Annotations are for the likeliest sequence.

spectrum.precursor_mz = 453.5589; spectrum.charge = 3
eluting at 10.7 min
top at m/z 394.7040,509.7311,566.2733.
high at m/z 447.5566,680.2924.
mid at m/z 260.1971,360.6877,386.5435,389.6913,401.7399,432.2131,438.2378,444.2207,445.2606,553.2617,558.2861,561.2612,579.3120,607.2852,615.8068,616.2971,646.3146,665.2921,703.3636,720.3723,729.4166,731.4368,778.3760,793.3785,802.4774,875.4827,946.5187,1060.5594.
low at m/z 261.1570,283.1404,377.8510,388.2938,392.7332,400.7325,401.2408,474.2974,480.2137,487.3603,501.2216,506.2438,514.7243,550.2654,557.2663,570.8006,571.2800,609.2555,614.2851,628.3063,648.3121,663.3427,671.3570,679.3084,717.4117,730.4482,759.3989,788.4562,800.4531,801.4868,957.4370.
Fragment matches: [(561.26, "y5"), (394.70, "y7++ +AR"), (509.73, "y9++ +DD"), (566.27, "y10++ +L"), (377.85, "y10+++"), (615.81, "y11++ +V"), (501.22, "y9-NH3++"), (557.27, "y10-H2O++"), (438.24, "b4-H2O"), (553.26, "b5-H2O"), (447.56, "parent-H2O+++")]
Likeliest peptide: QVLDDAREGAER [0.99]
PTMs: none
Calculated mass: 1357.6586 Da
Intensity explained: 49%
Bond coverage: 5 of 11
Residues whose order the peaks leave open: A6-R7, E8-R12
Probably mixed in: LIAEAM[Oxidation]DK [z=2] - y4 480.21, y5 609.26, y6 680.29, y7 793.38

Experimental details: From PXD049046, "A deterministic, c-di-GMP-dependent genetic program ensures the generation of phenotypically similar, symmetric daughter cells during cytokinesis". Sampled organism(s): Myxococcus xanthus. The sample: material: cells; treatment: biotin 100 µM and cephalexin 35 µg/ml; time: 4 h; medium: 1% CTT liquid medium; extract: streptavidin enrichment of biotinylated proteins, on-bead tryptic digest. The sample was digested using trypsin. For these measurements the instrument was Orbitrap Exploris 480 and fragmentation was done by HCD.